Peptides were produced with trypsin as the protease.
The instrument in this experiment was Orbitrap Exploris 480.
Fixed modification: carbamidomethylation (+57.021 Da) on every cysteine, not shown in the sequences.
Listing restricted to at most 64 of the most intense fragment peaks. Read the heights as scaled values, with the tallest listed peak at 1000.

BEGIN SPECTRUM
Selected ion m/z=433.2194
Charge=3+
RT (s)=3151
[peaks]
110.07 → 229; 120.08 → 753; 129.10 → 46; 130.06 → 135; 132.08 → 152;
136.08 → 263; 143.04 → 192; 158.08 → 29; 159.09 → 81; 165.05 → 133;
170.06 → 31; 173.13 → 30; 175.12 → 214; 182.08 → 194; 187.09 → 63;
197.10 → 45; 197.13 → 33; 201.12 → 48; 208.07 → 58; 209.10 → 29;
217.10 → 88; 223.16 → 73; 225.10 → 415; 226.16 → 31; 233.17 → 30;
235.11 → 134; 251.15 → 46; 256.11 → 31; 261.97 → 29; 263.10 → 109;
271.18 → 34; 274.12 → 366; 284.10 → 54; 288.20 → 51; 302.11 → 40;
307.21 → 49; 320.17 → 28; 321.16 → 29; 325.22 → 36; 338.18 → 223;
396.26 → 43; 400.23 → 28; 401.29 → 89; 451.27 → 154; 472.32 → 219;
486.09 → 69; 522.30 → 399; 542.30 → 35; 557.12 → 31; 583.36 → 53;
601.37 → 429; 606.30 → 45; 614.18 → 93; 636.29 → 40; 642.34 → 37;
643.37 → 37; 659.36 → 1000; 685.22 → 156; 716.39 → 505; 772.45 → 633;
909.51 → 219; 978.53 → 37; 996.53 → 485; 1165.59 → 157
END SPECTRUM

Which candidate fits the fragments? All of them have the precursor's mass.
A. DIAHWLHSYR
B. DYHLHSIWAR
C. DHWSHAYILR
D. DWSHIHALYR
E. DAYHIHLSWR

D, namely DWSHIHALYR.

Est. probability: 0.99
Peak identities: 110.07 = imm(H), 136.08 = imm(Y), 159.09 = imm(W), 175.12 = y1, 197.10 = int(SH-CO), 209.10 = int(HA), 223.16 = int(HI-CO), 225.10 = int(SH), 251.15 = int(HI), 274.12 = a2, 284.10 = b2-H2O, 302.11 = b2, 320.17 = y2-H2O, 321.16 = y2-NH3, 338.18 = y2, 451.27 = y3, 522.30 = y4, 642.34 = y5-NH3, 659.36 = y5, 772.45 = y6, 909.51 = y7, 978.53 = y8-H2O, 996.53 = y8, 1165.59 = y9-NH3